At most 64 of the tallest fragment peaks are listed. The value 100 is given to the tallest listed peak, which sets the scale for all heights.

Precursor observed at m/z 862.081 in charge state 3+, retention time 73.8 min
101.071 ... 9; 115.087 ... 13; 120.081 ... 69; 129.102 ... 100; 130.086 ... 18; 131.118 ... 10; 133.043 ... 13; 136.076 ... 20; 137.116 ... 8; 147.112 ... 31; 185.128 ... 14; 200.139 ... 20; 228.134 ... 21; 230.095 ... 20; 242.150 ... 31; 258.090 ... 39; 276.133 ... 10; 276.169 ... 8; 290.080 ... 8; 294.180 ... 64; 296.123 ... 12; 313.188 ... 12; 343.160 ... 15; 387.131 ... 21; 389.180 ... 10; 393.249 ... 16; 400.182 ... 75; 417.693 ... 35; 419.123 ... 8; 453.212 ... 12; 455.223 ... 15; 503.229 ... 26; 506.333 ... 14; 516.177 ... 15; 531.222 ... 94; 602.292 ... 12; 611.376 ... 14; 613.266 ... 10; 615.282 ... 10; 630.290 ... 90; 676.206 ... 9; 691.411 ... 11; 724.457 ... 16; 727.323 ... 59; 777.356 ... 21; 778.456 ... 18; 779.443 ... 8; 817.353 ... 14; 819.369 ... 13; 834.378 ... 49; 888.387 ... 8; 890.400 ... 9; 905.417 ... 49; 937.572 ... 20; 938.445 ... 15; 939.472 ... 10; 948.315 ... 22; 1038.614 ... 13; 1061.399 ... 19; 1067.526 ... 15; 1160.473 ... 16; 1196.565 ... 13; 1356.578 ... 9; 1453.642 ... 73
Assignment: [+57.0215]-VADGMVFGALLPC[+57.0215]EEC[+57.0215]SGQLVFK
Reliability: leaning, 70%
Matched peaks: {"Q immonium": 101.071, "F immonium": 120.081, "a1": 129.102, "y1-17": 130.086, "C(cam) immonium": 133.043, "y1": 147.112, "internal-AL": 185.128, "a2": 200.139, "b2": 228.134, "internal-PC[+57.0215]-28": 230.095, "internal-QL": 242.150, "internal-PC[+57.0215]": 258.090, "internal-FGA": 276.133, "y2-18": 276.169, "internal-C[+57.0215]E": 290.080, "y2": 294.180, "b3": 343.160, "internal-PC[+57.0215]E": 387.131, "y3": 393.249, "b4": 400.182, "internal-C[+57.0215]EE": 419.123, "a5": 503.229, "y4": 506.333, "internal-PC[+57.0215]EE": 516.177, "b5": 531.222, "a6": 602.292, "b6": 630.290, "internal-PC[+57.0215]EEC[+57.0215]": 676.206, "y6": 691.411, "y12^2+": 727.323, "b7": 777.356, "b8": 834.378, "b9": 905.417, "y9": 1067.526, "y10": 1196.565, "y11": 1356.578, "y12": 1453.642}

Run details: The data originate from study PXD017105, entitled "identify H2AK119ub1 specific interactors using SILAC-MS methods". The sample originates from Homo sapiens. Recorded for this sample: strain: HEK293T; material: nuclear extract pull-down; extract: mononucleosome pull-down, in-gel digest; bait: H2AK119ub1 mononucleosome and unmodified H2A mononucleosome mixed. Proteolysis: trypsin. Instrument: Q Exactive; fragmentation: HCD.